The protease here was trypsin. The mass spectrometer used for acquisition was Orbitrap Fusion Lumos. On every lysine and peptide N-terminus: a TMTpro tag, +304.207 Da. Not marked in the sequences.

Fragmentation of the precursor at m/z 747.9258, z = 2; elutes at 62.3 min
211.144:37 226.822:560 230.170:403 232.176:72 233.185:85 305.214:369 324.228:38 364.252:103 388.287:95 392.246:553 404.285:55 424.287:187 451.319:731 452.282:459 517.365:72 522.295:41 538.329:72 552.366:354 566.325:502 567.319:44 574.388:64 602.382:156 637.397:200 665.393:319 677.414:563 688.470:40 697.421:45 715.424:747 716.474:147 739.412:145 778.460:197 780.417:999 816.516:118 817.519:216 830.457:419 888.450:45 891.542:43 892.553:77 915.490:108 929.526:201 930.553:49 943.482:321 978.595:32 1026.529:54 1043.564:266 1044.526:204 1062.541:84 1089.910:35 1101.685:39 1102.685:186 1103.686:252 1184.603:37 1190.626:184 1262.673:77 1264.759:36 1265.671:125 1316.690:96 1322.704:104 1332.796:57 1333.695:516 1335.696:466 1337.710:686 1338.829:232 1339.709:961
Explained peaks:
whole tag 305.214
a1 424.287
y1 451.319
b1 452.282
a2 538.329
y2 552.366
b2 566.325
a3 637.397
b3 665.393
y3-H2O 697.421
y3 715.424
p-NH3²⁺ 739.412
b4 780.417
y4 830.457
a5 915.490
y5 929.526
b5 943.482
y6 1043.564
b6 1044.526
Proposed peptide: FNVDYTK
Conf.: very strong, 99%
Calculated monoisotopic mass: 1493.8375 Da; Bonds covered: 6 of 6; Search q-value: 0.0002
Probably co-isolated: SPLLTPEK (2+), giving b3 602.382, y3 677.414, y4 778.460, b5 816.516, y5 891.542, y7 1101.685